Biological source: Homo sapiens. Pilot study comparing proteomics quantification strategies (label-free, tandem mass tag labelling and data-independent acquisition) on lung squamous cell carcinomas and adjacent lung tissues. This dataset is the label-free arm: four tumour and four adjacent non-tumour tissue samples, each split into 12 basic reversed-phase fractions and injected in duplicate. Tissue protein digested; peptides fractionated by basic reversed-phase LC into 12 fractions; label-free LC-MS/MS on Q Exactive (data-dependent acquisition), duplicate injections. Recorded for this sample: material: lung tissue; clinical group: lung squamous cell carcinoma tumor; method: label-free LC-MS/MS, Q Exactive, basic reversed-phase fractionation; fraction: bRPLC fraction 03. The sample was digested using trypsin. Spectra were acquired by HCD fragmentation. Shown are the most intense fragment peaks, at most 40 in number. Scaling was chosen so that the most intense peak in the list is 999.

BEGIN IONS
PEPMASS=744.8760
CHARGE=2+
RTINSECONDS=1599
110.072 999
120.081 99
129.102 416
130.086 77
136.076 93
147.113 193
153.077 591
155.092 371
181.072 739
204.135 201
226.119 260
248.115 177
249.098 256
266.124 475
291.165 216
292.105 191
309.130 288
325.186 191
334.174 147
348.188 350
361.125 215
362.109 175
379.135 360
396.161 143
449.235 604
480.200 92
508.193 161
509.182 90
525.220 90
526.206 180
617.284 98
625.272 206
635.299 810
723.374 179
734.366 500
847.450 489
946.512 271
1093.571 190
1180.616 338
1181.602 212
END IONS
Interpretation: [+43.0058]-HQSFVLVGETGSGK 0.99
Modifications: carbamylation on the N-terminus; Monoisotopic mass: 1487.7369 Da; Error: +0.4 ppm; Matched intensity: 73%; Bond coverage: 12 of 13; Protein's organism: Homo sapiens; Neutral mass: 1487.737 Da
Peak assignments: y1 at 147.113 | y2 at 204.135 | y3 at 291.165 | y4 at 348.188 | y5 at 449.235 | y7 at 635.299 | y8 at 734.366 | y9 at 847.450 | y10 at 946.512 | y12 at 1180.616 | b1 at 181.072 | b2 at 309.130 | b3 at 396.161 | y1-H2O at 129.102 | y1-NH3 at 130.086 | y7-H2O at 617.284 | b2-NH3 at 292.105 | b3-NH3 at 379.135 | b4-H2O at 525.220 | b4-NH3 at 526.206 | b5-NH3 at 625.272 | a1 at 153.077 | int SFV at 334.174 | H immonium at 110.072 | F immonium at 120.081